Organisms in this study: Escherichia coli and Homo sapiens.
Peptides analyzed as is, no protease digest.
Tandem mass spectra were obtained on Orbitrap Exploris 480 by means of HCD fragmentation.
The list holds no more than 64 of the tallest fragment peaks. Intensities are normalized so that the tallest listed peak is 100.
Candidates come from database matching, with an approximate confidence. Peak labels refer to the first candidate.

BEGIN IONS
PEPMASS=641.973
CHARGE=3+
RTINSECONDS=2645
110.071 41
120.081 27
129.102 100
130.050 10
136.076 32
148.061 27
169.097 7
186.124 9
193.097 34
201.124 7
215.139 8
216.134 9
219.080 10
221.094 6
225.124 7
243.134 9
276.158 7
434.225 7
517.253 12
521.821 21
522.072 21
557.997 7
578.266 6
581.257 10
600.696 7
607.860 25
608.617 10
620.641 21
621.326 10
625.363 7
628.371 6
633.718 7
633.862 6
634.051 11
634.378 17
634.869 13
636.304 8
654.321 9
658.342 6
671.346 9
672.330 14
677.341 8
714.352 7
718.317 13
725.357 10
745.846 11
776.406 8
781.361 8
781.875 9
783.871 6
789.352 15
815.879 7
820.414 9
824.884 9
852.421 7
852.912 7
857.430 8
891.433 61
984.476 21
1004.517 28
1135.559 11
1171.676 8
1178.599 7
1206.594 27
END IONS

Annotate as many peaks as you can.
148.061 → y1
276.158 → y2
434.225 → y4
581.257 → y5
718.317 → y6
789.352 → y7
517.253 → y9++
852.421 → y15++
221.094 → b2
578.266 → b5
677.341 → b6
776.406 → b7
891.433 → b8
1004.517 → b9
1135.559 → b10
1206.594 → b11
672.330 → b12++
745.846 → b13++
781.361 → b14++
824.884 → b15++
130.050 → y1-H2O
654.321 → y6-CH4SO
725.357 → y7-CH4SO
820.414 → y15-CH4SO++
815.879 → b15-H2O++
193.097 → a2
1178.599 → a11
620.641 → p-CH4SO+++
636.304 → p-NH3+++
216.134 → int. SK
219.080 → int. M(ox)A
110.071 → imm. H
136.076 → imm. Y

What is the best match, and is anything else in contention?
- GYSNRVVDLMAHM(ox)ASKE (99%)